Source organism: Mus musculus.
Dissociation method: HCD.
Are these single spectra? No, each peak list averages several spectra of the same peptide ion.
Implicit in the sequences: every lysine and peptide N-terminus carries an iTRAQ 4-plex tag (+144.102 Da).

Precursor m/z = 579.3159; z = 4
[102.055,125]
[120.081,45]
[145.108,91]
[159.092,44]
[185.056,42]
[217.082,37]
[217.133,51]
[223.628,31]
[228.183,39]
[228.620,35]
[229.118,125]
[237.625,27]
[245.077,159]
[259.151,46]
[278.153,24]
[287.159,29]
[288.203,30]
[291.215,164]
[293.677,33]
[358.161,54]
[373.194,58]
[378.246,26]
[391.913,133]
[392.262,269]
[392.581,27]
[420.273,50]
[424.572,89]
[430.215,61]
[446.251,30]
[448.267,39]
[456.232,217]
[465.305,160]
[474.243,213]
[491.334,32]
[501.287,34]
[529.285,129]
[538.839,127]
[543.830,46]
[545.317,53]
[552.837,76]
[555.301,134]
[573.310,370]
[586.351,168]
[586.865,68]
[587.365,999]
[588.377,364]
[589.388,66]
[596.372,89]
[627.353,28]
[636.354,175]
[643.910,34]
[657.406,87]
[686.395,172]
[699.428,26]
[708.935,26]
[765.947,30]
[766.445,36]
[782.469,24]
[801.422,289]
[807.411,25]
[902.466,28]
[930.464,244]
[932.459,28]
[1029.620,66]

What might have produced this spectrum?
NNTVIDELPFKS[Phospho]PVTK [high, 99%]

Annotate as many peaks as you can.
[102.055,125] [imm E]
[120.081,45] [imm F]
[145.108,91] [cleaved tag]
[159.092,44] [none]
[185.056,42] [none]
[217.082,37] [internal-DE-CO]
[217.133,51] [none]
[223.628,31] [none]
[228.183,39] [none]
[228.620,35] [none]
[229.118,125] [internal-ID]
[237.625,27] [none]
[245.077,159] [internal-DE]
[259.151,46] [b1]
[278.153,24] [none]
[287.159,29] [none]
[288.203,30] [none]
[291.215,164] [y1]
[293.677,33] [none]
[358.161,54] [internal-IDE]
[373.194,58] [b2]
[378.246,26] [none]
[391.913,133] [none]
[392.262,269] [y2]
[392.581,27] [none]
[420.273,50] [internal-FK]
[424.572,89] [y8+++]
[430.215,61] [none]
[446.251,30] [a3]
[448.267,39] [none]
[456.232,217] [b3-H2O]
[465.305,160] [y6-H3PO4++]
[474.243,213] [b3]
[491.334,32] [y3]
[501.287,34] [none]
[529.285,129] [none]
[538.839,127] [y7-H3PO4++]
[543.830,46] [none]
[545.317,53] [a4]
[552.837,76] [none]
[555.301,134] [b4-H2O]
[573.310,370] [b4]
[586.351,168] [none]
[586.865,68] [none]
[587.365,999] [y8-H3PO4++]
[588.377,364] [none]
[589.388,66] [none]
[596.372,89] [none]
[627.353,28] [y8-H2O++]
[636.354,175] [y8++]
[643.910,34] [y9-H3PO4++]
[657.406,87] [y5-H3PO4]
[686.395,172] [b5]
[699.428,26] [none]
[708.935,26] [none]
[765.947,30] [y11-H3PO4++]
[766.445,36] [y11-H3PO4++ isotope]
[782.469,24] [none]
[801.422,289] [b6]
[807.411,25] [none]
[902.466,28] [a7]
[930.464,244] [b7]
[932.459,28] [none]
[1029.620,66] [none]